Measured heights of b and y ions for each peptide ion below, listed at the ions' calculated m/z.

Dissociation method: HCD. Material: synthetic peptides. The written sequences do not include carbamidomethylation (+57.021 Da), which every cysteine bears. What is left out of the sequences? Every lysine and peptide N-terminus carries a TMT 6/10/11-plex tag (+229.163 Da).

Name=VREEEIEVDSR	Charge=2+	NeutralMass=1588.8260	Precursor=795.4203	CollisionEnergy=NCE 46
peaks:
> (175.119,35) (y1)
> (262.151,100) (y2)
> (329.239,12) (b1)
> (377.178,3) (y3)
> (436.737,11) (b5 2+)
> (476.246,4) (y4)
> (485.340,5) (b2)
> (493.279,2) (b6 2+)
> (557.801,5) (b7 2+)
> (605.289,1) (y5)
> (614.382,2) (b3)
> (664.848,1) (b9 2+)
> (718.373,3) (y6)
> (743.425,5) (b4)
> (847.416,1) (y7)
> (872.468,11) (b5)
> (976.458,1) (y8)
> (985.552,2) (b6)
> (1105.501,2) (y9)
> (1114.594,6) (b7)
> (1213.663,1) (b8)
> (1328.690,2) (b9)
END

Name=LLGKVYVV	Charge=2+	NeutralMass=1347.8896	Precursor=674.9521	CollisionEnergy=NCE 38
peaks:
> (217.155,2) (y2)
> (343.254,39) (b1)
> (435.812,30) (b4 2+)
> (456.338,20) (b2)
> (485.347,51) (b5 2+)
> (513.360,5) (b3)
> (566.878,100) (b6 2+)
> (616.413,49) (b7 2+)
> (836.544,3) (y5)
> (870.618,2) (b4)
> (893.566,15) (y6)
> (969.686,2) (b5)
> (1006.650,17) (y7)
END

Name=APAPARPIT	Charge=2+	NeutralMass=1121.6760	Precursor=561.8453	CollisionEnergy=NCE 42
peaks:
> (120.066,2) (y1)
> (233.150,2) (y2)
> (301.207,67) (b1)
> (327.700,4) (y6 2+)
> (330.202,11) (y3)
> (397.248,24) (b6 2+)
> (398.260,9) (b2)
> (445.774,4) (b7 2+)
> (469.297,79) (b3)
> (486.303,3) (y4)
> (502.316,4) (b8 2+)
> (637.387,26) (b5)
> (654.393,38) (y6)
> (725.430,10) (y7)
> (793.488,3) (b6)
> (822.483,100) (y8)
END